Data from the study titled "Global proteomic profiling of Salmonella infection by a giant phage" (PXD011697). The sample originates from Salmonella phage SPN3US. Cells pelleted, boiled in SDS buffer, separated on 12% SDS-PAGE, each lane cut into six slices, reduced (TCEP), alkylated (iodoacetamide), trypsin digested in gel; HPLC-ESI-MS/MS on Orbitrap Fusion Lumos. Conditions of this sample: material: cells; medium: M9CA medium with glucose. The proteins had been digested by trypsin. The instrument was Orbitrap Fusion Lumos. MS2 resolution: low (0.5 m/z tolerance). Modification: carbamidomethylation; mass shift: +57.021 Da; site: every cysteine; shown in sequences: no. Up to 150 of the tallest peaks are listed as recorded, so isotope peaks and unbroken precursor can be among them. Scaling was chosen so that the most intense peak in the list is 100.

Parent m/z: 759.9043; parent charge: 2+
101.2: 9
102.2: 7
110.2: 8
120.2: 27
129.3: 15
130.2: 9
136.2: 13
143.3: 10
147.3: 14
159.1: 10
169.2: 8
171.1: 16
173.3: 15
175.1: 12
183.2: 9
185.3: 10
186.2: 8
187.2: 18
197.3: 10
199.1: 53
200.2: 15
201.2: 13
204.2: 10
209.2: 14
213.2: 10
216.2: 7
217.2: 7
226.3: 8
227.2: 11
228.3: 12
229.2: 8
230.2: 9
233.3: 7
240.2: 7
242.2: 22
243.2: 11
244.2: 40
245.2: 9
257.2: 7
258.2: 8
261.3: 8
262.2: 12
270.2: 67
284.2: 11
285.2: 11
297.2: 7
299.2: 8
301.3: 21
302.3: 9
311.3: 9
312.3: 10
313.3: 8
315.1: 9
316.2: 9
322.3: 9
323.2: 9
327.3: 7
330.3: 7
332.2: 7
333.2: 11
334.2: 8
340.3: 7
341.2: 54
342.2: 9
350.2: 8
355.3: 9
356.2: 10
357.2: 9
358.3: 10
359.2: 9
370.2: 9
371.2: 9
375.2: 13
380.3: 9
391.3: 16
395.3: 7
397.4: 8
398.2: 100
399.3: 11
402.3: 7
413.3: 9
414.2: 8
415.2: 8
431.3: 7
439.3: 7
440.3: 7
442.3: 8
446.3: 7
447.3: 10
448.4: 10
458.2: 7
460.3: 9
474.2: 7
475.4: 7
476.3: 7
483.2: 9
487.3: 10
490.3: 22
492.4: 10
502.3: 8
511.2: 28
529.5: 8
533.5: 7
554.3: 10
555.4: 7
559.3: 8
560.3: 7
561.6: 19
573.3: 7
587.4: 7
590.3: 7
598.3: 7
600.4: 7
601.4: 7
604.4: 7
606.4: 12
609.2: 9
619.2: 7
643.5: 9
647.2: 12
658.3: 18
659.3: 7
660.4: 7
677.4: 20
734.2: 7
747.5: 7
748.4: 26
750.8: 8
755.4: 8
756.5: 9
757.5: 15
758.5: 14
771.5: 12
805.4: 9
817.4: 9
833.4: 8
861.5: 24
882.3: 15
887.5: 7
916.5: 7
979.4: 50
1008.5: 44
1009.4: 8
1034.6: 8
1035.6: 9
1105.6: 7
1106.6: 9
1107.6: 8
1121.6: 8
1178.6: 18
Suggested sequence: (+26)-DGAAGIFLAANTFPK (very likely, 90%)
PTMs: an acetaldehyde adduct on the N-terminus | Error: +4.1 ppm | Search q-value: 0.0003 | Observed mass: 1517.794 Da | Residues whose order the peaks leave open: D1-G2
Marked peaks: 120.2 imm. F, 147.3 y1, 171.1 a2, 199.1 b2, 242.2 a3, 244.2 y2, 270.2 b3, 323.2 b4-H2O, 341.2 b4, 370.2 a5, 380.3 b5-H2O, 391.3 y3, 398.2 b5, 399.3 b5+i, 431.3 y8²⁺, 483.2 a6, 492.4 y4, 511.2 b6, 606.4 y5, 658.3 b7, 659.3 b7+i, 677.4 y6, 748.4 y7, 771.5 b8, 861.5 y8, 1008.5 y9, 1009.4 y9+i, 1121.6 y10, 1178.6 y11